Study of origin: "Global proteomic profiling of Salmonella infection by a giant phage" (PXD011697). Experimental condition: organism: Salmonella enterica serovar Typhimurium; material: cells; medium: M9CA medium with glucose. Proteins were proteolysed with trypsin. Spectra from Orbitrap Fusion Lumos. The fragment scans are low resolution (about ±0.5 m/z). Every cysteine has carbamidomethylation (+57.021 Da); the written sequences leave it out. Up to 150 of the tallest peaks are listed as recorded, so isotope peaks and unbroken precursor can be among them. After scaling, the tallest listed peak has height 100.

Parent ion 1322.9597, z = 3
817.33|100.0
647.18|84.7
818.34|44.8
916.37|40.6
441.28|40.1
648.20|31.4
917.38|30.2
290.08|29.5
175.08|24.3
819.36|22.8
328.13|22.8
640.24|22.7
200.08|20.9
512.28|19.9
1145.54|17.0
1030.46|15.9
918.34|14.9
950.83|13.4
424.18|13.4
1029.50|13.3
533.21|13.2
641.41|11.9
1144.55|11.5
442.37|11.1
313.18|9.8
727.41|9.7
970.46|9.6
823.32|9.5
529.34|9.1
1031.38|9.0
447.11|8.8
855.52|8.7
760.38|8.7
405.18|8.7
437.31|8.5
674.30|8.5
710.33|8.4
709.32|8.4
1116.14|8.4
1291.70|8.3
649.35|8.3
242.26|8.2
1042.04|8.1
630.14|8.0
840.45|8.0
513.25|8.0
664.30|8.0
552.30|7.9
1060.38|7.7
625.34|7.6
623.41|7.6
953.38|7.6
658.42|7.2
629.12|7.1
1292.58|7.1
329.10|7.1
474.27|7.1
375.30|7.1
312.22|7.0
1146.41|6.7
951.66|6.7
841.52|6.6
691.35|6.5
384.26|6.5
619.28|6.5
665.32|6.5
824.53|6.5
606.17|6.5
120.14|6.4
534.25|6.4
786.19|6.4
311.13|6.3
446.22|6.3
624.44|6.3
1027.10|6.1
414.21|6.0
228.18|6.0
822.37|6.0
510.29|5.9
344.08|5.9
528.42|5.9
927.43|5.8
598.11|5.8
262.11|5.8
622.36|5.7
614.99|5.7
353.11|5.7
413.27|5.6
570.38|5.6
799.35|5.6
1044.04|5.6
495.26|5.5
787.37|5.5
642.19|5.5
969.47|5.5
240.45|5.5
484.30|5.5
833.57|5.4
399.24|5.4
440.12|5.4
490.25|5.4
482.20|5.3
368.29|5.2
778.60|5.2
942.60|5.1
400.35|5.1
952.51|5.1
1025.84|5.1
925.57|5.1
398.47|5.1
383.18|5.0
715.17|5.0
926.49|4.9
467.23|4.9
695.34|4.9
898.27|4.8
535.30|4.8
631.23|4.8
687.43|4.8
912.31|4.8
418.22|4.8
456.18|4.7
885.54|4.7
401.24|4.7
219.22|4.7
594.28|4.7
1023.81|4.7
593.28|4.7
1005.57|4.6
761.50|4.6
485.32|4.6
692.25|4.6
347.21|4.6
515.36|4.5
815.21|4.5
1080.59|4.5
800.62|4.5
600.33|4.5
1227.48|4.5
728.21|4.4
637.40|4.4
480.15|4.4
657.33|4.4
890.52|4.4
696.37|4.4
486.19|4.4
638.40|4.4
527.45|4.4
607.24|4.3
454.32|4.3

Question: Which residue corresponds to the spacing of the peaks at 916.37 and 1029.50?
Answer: Subtraction gives 113.13, which matches the residue mass of leucine or isoleucine (L/I) (113.08).

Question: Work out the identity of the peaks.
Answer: immonium F = 120.14 | y1+ = 175.08 | b2+ = 200.08 | y2+ = 290.08 | b3-NH3+ = 311.13 | b3+ = 328.13 | y3+ = 405.18 | b4-NH3+ = 424.18 | b4+ = 441.28 | b4+ M+1 = 442.37 | b5-NH3+ = 495.26 | b5+ = 512.28 | b5+ M+1 = 513.25 | y4+ = 533.21 | y5-NH3+ = 630.14 | b6+ = 640.24 | b6+ M+1 = 641.41 | y5+ = 647.18 | y5+ M+1 = 648.20 | b7-H2O+ = 709.32 | b7-NH3+ = 710.33 | b7+ = 727.41 | b7+ M+1 = 728.21 | y6+ = 760.38 | y6+ M+1 = 761.50 | y7-H2O+ = 799.35 | y7+ = 817.33 | y7+ M+1 = 818.34 | b8-H2O+ = 822.37 | b8-NH3+ = 823.32 | b8+ = 840.45 | y8+ = 916.37 | y8+ M+1 = 917.38 | b17++ = 950.83 | b9+ = 969.47 | y9+ = 1029.50 | b20++ = 1116.14 | y10+ = 1144.55 | y11+ = 1291.70 | y11+ M+1 = 1292.58

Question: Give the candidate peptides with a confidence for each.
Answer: AQQLAQSIEEQDDDTNLIAFAM[+15.9949]NLFDIVGINQDDR (0.99)

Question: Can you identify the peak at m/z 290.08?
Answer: Assignment for m/z 290.08: y2+, i.e. the last 2 residues (DR), charge 1+.

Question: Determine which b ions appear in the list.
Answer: b2, b3, b4, b5, b6, b7, b8, b9, b17 and b20.

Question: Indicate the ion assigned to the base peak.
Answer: For m/z 817.33, the assignment is y7+: the last 7 residues (GINQDDR), charge 1+.